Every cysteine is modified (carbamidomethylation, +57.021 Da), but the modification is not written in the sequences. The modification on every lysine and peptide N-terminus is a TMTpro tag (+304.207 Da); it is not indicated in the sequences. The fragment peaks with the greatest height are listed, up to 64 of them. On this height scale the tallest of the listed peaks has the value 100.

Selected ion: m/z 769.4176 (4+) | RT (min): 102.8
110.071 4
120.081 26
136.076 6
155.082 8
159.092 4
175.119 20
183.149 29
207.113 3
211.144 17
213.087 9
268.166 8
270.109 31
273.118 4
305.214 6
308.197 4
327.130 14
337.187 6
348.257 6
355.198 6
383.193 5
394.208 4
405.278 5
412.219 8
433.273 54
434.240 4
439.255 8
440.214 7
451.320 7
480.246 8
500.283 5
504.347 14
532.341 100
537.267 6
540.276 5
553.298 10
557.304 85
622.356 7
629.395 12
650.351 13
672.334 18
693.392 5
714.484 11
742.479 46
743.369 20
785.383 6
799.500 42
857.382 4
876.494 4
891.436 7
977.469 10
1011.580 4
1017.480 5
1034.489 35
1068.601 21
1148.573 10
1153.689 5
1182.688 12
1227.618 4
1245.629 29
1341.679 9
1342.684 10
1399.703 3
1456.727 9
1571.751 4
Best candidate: QVPLGPDGLPLLDGGPPLGSFADGPLDR (99%)
Calculated mass: 3073.6409 Da
Mass error: +0.1 ppm
Backbone bonds with an ion: 15 of 27
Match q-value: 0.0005
Fragment annotation:
120.081 F immonium
155.082 internal-GP
175.119 y1
183.149 internal-PL-28
211.144 internal-PL
213.087 internal-PD
268.166 internal-PLG
270.109 internal-GPD
273.118 y2-17
305.214 intact tag
308.197 internal-PPL
327.130 internal-GPDG
355.198 internal-PLGS
383.193 internal-LGPD
405.278 a1
433.273 b1
439.255 internal-PLLD
480.246 internal-PLGPD
500.283 y4
504.347 a2
532.341 b2
537.267 internal-PLGPDG
540.276 y5-17
553.298 internal-PLLDGG
557.304 y5
629.395 b3
672.334 y6
714.484 a4
742.479 b4
743.369 y7
799.500 b5
977.469 y9
1011.580 b7
1034.489 y10
1068.601 b8
1341.679 y13
1342.684 y13 iso1

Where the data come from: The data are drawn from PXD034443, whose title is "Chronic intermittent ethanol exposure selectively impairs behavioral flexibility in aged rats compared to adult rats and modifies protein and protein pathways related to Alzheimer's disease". The sample material stems from Rattus norvegicus. Proteins were proteolysed with trypsin. For these measurements the instrument was Q Exactive HF.